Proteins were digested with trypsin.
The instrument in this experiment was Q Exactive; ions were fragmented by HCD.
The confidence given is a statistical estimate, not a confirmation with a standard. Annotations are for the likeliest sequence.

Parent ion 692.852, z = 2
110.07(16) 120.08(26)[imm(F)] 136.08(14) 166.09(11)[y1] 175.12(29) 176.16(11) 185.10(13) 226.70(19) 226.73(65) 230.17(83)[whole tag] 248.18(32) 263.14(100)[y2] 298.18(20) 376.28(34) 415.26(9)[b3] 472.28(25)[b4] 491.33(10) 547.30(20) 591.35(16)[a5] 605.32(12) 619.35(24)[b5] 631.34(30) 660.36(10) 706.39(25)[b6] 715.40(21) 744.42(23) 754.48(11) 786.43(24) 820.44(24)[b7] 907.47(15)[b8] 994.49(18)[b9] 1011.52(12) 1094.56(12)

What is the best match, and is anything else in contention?
- [+229.1629]-GAGGFSNSSQPF, 0.99

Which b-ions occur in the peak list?
b3, b4, b5, b6, b7, b8 and b9.

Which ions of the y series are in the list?
y1 and y2.